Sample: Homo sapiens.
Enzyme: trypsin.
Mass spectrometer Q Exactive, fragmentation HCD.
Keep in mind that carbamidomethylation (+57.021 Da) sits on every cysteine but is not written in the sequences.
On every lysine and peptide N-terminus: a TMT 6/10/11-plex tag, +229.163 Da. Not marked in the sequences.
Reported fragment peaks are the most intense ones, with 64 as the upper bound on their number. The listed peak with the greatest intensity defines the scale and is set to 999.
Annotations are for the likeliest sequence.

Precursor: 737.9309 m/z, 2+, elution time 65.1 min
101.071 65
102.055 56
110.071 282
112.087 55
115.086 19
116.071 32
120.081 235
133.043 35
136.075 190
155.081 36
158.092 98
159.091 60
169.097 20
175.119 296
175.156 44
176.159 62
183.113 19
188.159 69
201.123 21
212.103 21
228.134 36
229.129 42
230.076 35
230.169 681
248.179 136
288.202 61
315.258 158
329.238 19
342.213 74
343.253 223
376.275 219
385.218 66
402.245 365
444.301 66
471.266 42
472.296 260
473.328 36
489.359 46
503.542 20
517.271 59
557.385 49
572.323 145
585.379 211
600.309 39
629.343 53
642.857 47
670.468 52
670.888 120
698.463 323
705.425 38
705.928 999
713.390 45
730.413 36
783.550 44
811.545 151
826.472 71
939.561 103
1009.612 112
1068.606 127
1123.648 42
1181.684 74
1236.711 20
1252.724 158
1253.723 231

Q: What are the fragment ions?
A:
102.055 → Imm-E
112.087 → Imm-R-17
158.092 → y(1)-17
175.119 → y(1)
230.169 → intact tag
288.202 → y(2)
315.258 → a(1)
343.253 → b(1)
385.218 → y(3)-17
402.245 → y(3)
444.301 → a(2)
472.296 → b(2)
517.271 → y(4)
557.385 → a(3)
585.379 → b(3)
600.309 → y(5)-64
670.468 → a(4)
698.463 → b(4)
705.928 → p-64^2+
713.390 → y(6)-64
783.550 → a(5)
811.545 → b(5)
826.472 → y(7)-64
939.561 → y(8)-64
1009.612 → b(7)-64
1068.606 → y(9)-64
1123.648 → b(8)-64

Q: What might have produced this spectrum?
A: LELLLM[+15.9949]DNLR, 99%

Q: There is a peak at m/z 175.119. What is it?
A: At m/z 175.119 the ion is y(1), which denotes the last residue (R), charge 1+.

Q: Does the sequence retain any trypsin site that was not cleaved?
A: Zero missed sites.

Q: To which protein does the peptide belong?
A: Integrin alpha-3 (ITGA3, P26006), residues 553 to 562.